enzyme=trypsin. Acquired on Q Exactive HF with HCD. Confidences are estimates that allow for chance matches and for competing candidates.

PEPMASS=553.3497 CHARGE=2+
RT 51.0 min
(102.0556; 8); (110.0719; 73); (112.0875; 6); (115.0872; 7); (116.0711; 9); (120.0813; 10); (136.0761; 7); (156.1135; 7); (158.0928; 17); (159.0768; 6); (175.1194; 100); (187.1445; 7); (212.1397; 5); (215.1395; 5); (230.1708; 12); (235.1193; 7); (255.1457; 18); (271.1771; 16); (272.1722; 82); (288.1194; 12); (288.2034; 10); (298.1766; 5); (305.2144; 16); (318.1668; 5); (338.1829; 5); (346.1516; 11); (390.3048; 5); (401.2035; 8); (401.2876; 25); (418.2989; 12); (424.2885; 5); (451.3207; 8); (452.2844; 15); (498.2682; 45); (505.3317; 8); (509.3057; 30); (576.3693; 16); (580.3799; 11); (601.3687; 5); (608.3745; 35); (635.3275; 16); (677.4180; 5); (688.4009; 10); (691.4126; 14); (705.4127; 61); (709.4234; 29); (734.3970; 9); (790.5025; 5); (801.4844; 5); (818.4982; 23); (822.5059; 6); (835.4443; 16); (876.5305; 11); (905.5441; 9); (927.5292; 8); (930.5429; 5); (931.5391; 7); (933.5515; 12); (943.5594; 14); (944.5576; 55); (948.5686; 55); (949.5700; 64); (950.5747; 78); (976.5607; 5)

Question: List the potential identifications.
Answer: (+304.21)-LSAEILR
P(correct): 98%

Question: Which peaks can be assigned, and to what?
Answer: 102.0556: imm. E | 112.0875: imm. R-NH3 | 158.0928: y_1-NH3 | 175.1194: y_1 | 271.1771: y_2-NH3 | 288.1194: int(SAE) | 288.2034: y_2 | 305.2144: tag ion | 390.3048: a_1 | 401.2035: int(SAEI) | 401.2876: y_3 | 418.2989: b_1 | 505.3317: b_2 | 576.3693: b_3 | 601.3687: y_5 | 677.4180: a_4 | 688.4009: y_6 | 705.4127: b_4 | 790.5025: a_5 | 818.4982: b_5
Another precursor seems to contribute: (+304.21)-FGVTITVHPEPR, charge 3, m/z 552.99; its peaks: 272.1722: y_2 | 498.2682: y_4 | 509.3057: b_2 | 608.3745: b_3 | 635.3275: y_5 | 709.4234: b_4 | 734.3970: y_6 | 822.5059: b_5 | 835.4443: y_7